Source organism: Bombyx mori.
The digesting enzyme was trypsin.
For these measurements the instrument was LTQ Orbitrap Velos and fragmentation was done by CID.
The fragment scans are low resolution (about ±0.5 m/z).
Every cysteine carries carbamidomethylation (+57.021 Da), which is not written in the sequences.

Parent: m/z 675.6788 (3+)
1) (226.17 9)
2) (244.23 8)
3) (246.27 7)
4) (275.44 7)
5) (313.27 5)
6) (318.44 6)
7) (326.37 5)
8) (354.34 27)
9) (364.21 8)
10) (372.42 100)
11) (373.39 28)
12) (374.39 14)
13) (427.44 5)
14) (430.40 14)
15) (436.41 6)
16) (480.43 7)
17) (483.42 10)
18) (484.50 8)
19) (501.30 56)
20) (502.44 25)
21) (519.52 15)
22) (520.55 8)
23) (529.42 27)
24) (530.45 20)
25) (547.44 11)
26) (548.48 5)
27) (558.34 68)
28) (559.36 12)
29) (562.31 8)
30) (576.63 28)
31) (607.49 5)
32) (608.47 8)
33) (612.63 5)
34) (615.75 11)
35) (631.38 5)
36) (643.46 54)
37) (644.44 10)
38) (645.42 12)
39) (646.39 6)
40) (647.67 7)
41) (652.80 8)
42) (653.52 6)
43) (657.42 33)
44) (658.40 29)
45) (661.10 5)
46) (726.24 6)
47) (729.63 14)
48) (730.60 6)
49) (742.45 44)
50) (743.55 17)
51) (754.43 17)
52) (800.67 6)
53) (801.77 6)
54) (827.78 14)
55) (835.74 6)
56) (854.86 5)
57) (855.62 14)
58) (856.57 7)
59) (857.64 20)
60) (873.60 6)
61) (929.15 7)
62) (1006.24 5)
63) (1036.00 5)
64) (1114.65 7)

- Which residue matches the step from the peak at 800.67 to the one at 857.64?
  Subtraction gives 56.97, which matches the residue mass of glycine (G) (57.02).

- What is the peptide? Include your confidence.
  EELM[Oxidation]GLAIGTHGANIQQAR
Match probability: 99%

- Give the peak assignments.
  y2 (246.27); y3 (374.39); y4 (502.44); y6 (729.63); y7 (800.67); y8 (857.64); y16 2+ (827.78); b3 (372.42); b4 (519.52); b8 (873.60); b3-H2O (354.34); b5-H2O (558.34); b8-H2O (855.62); b3 13C (373.39); b5-H2O 13C (559.36); y6 13C (730.60); b8-H2O 13C (856.57)

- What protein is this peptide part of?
  Agenet-like domain-containing protein (A0A8R2LVM1), residues 235 to 253 (not unique: other genes encoding it, 5).